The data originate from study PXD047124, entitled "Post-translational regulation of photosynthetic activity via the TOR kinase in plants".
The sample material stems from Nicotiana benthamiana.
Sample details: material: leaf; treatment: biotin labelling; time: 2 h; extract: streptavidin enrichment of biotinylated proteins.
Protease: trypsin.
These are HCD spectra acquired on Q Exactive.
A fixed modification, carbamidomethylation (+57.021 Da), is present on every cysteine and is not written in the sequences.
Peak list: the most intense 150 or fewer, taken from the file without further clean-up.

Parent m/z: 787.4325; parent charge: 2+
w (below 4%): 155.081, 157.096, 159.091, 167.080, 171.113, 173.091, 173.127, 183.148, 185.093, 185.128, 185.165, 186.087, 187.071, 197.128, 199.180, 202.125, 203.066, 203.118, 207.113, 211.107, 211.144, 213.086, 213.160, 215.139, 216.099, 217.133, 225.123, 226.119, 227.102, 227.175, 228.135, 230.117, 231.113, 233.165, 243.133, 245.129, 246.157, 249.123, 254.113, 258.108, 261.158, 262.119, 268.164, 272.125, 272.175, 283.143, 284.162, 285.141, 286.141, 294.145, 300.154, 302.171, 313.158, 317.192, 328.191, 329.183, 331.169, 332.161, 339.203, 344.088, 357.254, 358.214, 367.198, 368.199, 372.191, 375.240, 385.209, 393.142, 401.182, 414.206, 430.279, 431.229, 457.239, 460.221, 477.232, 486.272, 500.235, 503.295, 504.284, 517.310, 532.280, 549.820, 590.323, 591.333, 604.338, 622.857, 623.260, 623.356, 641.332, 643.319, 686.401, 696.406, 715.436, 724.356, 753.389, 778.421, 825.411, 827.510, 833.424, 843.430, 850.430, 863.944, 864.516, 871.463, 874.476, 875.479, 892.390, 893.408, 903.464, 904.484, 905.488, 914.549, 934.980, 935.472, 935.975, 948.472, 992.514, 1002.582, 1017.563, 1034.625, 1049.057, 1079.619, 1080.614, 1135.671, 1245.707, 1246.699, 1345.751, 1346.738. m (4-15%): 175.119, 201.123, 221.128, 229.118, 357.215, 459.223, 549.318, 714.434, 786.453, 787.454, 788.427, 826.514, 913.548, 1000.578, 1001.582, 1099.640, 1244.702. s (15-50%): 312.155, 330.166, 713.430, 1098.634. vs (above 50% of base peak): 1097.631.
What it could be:
1. DLTFPSSIPVSLAAR (0.99)
Modifications: none
Elemental formula: C71H116N18O22
Theoretical neutral mass: 1572.8512 Da
Precursor mass error: -0.5 ppm
Matched intensity: 80%
Measured neutral mass: 1572.850 Da
Stretches of unproven order: D1-L2, P9-V10
Fragment assignments: 157.096 [int(PS-CO)], 167.080 [int(PS-H2O)], 175.119 [y1], 183.148 [int(IP-CO)], 185.093 [int(PS)], 185.128 [int(LA)], 197.128 [int(PV)], 201.123 [a2], 202.125 [a2 iso1], 211.107 [b2-H2O], 211.144 [int(IP)], 215.139 [int(LT)], 217.133 [int(FP-CO)], 221.128 [int(TF-CO)], 229.118 [b2], 231.113 [int(TF-H2O)], 245.129 [int(FP)], 246.157 [y2], 249.123 [int(TF)], 254.113 [int(PSS-H2O)], 272.125 [int(PSS)], 284.162 [int(PVS)], 302.171 [a3], 312.155 [b3-H2O], 313.158 [b3-H2O iso1], 317.192 [y3], 330.166 [b3], 331.169 [b3 iso1], 332.161 [int(FPS)], 357.215 [y7++], 385.209 [int(PSSI)], 430.279 [y4], 459.223 [b4-H2O], 477.232 [b4], 517.310 [y5], 549.318 [y11++], 549.820 [y11++ iso1], 622.857 [y12++], 623.356 [y12++ iso1], 696.406 [y7-NH3], 713.430 [y7], 714.434 [y7 iso1], 715.436 [y7 iso2], 778.421 [parent-H2O++], 826.514 [y8], 827.510 [y8 iso1], 843.430 [b8-H2O], 913.548 [y9], 914.549 [y9 iso1], 1000.578 [y10], 1001.582 [y10 iso1], 1002.582 [y10 iso2], 1079.619 [y11-H2O], 1080.614 [y11-H2O iso1], 1097.631 [y11], 1098.634 [y11 iso1], 1099.640 [y11 iso2], 1244.702 [y12], 1245.707 [y12 iso1], 1345.751 [y13]